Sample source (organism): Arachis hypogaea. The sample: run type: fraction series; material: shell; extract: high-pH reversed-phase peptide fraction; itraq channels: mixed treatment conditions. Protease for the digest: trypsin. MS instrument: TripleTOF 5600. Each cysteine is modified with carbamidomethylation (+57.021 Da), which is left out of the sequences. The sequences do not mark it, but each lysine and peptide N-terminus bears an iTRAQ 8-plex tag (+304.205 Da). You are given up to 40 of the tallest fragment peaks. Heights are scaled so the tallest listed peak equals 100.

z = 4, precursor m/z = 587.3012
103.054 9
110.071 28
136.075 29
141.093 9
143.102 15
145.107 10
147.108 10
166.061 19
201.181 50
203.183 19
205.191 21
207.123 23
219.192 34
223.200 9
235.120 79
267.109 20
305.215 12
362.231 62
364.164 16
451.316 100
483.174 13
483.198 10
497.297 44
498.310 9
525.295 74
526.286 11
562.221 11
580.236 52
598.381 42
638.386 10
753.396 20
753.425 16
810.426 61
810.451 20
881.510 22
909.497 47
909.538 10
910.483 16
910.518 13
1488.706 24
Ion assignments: y1 +K at 451.316 | y2 +F at 598.381 | b1 +G at 362.231 | b2 +Y at 525.295 | b3 +I at 638.386 | b4 +D at 753.396 | b5 +G at 810.426 | b6 +V at 909.497 | b11 at 1488.706 | a2 at 497.297 | internal HE at 267.109 | internal PHETD at 580.236 | imm H at 110.071 | imm Y at 136.075
Shortlist:
  GYIDGVPHETDMEFK: high, 99%
Modifications: only the fixed ones | Monoisotopic mass: 2345.1823 Da | Mass error: -2.8 ppm | Matched intensity: 56% | Bond coverage: 9 of 14 | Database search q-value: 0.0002 | From protein: Enoyl reductase (ER) domain-containing protein (Ahy_A04g017086, A0A445D9V6) | Species: Arachis hypogaea | Precursor neutral mass: 2345.176 Da | Order not shown by the fragments: P7-D11, M12-E13